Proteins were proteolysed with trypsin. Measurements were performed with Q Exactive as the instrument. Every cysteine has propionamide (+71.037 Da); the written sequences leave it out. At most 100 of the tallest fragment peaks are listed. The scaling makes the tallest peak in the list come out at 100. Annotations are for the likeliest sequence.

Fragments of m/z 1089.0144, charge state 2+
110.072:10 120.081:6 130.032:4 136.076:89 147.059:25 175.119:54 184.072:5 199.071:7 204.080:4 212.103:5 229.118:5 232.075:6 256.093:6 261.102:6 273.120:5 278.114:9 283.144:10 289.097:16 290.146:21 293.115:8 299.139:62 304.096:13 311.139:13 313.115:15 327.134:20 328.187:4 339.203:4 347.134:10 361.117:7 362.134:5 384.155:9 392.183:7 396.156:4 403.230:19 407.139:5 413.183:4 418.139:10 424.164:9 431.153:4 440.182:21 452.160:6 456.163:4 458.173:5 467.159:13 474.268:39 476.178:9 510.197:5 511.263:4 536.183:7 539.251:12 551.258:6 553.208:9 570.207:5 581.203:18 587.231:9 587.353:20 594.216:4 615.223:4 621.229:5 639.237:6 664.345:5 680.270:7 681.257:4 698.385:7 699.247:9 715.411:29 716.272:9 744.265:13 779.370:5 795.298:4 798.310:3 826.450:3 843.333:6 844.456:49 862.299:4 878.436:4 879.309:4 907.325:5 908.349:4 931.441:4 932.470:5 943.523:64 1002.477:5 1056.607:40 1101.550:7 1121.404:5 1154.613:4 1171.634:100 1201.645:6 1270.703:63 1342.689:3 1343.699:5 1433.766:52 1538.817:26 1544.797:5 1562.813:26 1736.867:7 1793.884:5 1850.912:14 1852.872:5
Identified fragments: 1171.63 [y10] | 136.08 [imm. Y] | 943.52 [y8] | 1270.70 [y11] | 299.14 [a2] | 175.12 [y1] | 1433.77 [y12] | 844.46 [y7] | 1056.61 [y9] | 474.27 [y4] | 715.41 [y6] | 1562.81 [y13] | 290.15 [y2] | 587.35 [y5] | 327.13 [b2] | 403.23 [y3] | 289.10 [internal GGC] | 1850.91 [y16] | 304.10 [internal CE] | 744.27 [b6] | 467.16 [internal CEY] | 418.14 [internal GGCE] | 278.11 [internal YGG] | 384.16 [b3] | 587.23 [a5] | 716.27 [a6] | 293.12 [internal EY] | 361.12 [internal GCE] | 392.18 [internal EYV] | 1736.87 [y14] | 698.39 [y6-NH3] | 452.16 [internal YGGC] | 232.08 [internal GC] | 1793.88 [y15] | 907.33 [b7] | 229.12 [internal DI] | 1544.80 [y13-H2O] | 273.12 [y2-NH3] | 1154.61 [y10-NH3] | 328.19 [internal VDI] | 615.22 [b5] | 204.08 [internal GC-CO] | 826.45 [y7-H2O]
Putative peptide: YYGGCEYVDIVEQLAIDR, secure
Modifications: only the fixed ones; Chemical formula: C97H145N23O32S; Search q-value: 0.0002; Measured neutral mass: 2176.014 Da; Stretches of unproven order: none